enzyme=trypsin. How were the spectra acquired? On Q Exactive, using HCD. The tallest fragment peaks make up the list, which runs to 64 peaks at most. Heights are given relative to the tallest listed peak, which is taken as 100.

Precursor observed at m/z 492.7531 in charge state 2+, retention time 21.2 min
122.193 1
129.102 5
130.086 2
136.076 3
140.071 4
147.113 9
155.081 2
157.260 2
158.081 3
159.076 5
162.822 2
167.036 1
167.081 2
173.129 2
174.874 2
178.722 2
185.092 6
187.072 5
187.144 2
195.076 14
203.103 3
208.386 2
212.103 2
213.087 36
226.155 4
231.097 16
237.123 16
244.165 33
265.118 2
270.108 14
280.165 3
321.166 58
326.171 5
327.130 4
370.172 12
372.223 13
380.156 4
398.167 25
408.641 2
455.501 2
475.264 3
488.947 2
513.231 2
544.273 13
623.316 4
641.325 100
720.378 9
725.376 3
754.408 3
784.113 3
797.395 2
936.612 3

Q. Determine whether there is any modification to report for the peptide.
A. No modifications to list.

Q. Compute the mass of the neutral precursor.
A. Applying (m/z − 1.00728) × 2 yields 983.492 Da.

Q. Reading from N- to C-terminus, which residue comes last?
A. Lysine, i.e. K.

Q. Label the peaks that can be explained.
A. y1 +K (147.11); y2 +P (244.17); y4 +GA (372.22); y6 +GD (544.27); y7 +P (641.33); y7++ (321.17); y8 +I (754.41); b2 +ET (231.10); y1-H2O (129.10); y1-NH3 (130.09); y2-H2O (226.16); y7-H2O (623.32); b2-H2O (213.09); b3-H2O (326.17); a2 (203.10); int PG (155.08); int PGD (270.11); int PGDG (327.13); int PGDGA (398.17)

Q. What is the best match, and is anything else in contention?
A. ETIPGDGAPK
Confidence in the match: secure